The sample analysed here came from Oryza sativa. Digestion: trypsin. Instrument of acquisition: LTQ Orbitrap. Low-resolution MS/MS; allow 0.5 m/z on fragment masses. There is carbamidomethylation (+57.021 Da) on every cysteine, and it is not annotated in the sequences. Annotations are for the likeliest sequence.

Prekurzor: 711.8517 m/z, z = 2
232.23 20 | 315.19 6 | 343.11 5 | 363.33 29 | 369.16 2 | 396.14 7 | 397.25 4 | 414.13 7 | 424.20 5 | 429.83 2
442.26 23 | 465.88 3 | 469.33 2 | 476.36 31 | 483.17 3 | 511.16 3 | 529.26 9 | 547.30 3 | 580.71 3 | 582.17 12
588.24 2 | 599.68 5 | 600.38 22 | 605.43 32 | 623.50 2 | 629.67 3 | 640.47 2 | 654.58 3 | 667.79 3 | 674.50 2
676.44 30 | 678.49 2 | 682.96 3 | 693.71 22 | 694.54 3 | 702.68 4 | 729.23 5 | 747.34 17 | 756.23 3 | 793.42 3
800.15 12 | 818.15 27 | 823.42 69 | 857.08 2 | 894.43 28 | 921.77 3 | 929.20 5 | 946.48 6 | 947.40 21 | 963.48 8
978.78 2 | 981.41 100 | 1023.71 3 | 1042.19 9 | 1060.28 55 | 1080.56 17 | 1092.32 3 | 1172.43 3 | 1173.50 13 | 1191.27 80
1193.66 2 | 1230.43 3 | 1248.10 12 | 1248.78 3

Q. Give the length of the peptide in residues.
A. Residues: 14.

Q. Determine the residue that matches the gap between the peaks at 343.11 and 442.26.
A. The step is 99.15; valine (V) has residue mass 99.07 and matches it.

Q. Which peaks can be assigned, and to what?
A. 232.23 -> y2+ +GR; 363.33 -> y3+ +M; 476.36 -> y4+ +L; 605.43 -> y5+ +E; 676.44 -> y6+ +A; 823.42 -> y7+ +F; 894.43 -> y8+ +A; 981.41 -> y9+ +S; 1080.56 -> y10+ +V; 1193.66 -> y11+ +L; 343.11 -> b4+; 442.26 -> b5+ +V; 529.26 -> b6+ +S; 600.38 -> b7+ +A; 747.34 -> b8+ +F; 947.40 -> b10+ +AE; 1060.28 -> b11+ +L; 1248.78 -> b13+ +MG; 963.48 -> y9-H2O+; 424.20 -> b5-H2O+; 511.16 -> b6-H2O+; 582.17 -> b7-H2O+; 729.23 -> b8-H2O+; 1173.50 -> b12-H2O+; 1230.43 -> b13-H2O+; 315.19 -> a4+; 414.13 -> a5+

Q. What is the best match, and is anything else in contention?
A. GGDLVSAFAELMGR
How sure: 99%

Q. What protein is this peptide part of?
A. Pyruvate dehydrogenase E1 component subunit alpha-1, mitochondrial (Os02g0739600, Q6Z5N4), residues 127 to 140.

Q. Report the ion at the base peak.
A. The ion y9+ accounts for m/z 981.41: the last 9 residues (SAFAELMGR), charge 1+.